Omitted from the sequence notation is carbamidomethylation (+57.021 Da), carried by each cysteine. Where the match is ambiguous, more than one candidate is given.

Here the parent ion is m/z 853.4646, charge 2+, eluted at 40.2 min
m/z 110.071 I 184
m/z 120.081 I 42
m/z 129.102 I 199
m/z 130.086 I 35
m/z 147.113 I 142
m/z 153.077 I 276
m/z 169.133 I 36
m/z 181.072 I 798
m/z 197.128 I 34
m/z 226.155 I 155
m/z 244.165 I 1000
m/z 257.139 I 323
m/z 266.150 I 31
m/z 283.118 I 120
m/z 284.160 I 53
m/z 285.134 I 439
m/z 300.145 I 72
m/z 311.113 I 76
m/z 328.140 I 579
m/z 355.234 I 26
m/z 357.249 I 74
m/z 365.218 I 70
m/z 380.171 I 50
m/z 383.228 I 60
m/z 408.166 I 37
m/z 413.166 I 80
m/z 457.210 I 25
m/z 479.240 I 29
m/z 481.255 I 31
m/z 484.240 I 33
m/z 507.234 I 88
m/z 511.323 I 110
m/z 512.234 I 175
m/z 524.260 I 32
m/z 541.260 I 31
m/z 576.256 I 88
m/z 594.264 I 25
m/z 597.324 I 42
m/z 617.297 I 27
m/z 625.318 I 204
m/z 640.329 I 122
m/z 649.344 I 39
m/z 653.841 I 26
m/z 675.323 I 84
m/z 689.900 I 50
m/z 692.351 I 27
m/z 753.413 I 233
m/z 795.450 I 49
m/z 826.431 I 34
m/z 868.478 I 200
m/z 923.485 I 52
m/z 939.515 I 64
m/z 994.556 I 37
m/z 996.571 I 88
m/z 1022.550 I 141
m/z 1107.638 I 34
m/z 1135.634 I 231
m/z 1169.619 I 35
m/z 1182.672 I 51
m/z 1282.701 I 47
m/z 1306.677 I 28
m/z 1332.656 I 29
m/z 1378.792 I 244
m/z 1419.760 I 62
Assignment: [+43.0058]-HFPVSVKPGEEVIPK
Estimated probability: 99%
Modifications: carbamylation on the N-terminus
Elemental formula: C79H124N20O22
Monoisotopic mass: 1704.9199 Da
Bond coverage: 8 of 14
Residues whose order the peaks leave open: P3-V4, S5-V6, P8-V12
What each peak is: imm(H) (110.071), imm(F) (120.081), y1-H2O+ (129.102), y1-NH3+ (130.086), y1+ (147.113), a1+ (153.077), internal PV-CO (169.133), b1+ (181.072), internal PV (197.128), y2-H2O+ (226.155), y2+ (244.165), internal PVS-H2O (266.150), internal PVS (284.160), a2+ (300.145), b2+ (328.140), y3+ (357.249), internal PVSV (383.228), internal PGEE (413.166), internal PVSVK (511.323), internal PGEEV (512.234), b4+ (524.260), b11-NH3++ (617.297), internal PGEEVI (625.318), y13++ (689.900), b6-H2O+ (692.351), y7-H2O+ (753.413), y8+ (868.478), y9+ (996.571), y11+ (1182.672), b12-NH3+ (1332.656), y13+ (1378.792)

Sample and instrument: The biological material was derived from Homo sapiens. How were the ions fragmented? By HCD.